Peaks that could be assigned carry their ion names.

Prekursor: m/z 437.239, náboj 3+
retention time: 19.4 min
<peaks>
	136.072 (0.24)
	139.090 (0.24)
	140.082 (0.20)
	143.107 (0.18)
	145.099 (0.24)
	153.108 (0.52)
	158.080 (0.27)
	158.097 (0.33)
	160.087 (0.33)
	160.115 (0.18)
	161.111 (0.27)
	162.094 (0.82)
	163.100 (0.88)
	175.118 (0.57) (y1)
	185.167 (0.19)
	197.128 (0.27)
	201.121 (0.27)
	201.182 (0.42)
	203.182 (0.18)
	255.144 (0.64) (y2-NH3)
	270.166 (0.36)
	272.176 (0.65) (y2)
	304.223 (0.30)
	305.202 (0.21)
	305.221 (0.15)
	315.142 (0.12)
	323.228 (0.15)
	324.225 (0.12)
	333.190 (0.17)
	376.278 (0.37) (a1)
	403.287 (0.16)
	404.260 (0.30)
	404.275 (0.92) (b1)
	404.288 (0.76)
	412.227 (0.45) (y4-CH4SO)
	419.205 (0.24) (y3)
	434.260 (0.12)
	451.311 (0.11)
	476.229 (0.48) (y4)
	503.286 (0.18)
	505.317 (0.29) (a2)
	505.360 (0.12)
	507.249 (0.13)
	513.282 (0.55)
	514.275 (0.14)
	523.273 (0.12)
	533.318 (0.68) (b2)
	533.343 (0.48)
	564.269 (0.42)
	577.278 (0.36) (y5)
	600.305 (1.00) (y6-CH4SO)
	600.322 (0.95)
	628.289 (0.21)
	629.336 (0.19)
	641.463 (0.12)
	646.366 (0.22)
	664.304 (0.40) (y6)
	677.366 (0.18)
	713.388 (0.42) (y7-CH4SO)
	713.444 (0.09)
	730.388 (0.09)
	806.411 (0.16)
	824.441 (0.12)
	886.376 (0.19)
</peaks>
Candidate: [iTRAQ8plex]-VELSTGM[Oxidation]PR - 0.99
Theoretical neutral mass: 1308.7014 Da | Explained intensity: 35% | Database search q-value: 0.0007 | Protein's organism: Felis catus | Neutral mass: 1308.695 Da | Stretches of unproven order: none

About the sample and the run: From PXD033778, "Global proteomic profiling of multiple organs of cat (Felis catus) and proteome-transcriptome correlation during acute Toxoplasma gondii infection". The sample analysed here came from Felis catus. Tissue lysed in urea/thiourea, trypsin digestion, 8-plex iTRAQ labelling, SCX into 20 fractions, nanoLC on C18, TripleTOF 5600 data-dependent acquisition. Conditions of this sample: time: 7 days post-infection. The protease used was trypsin. Measurements were performed with TripleTOF 5600 as the instrument.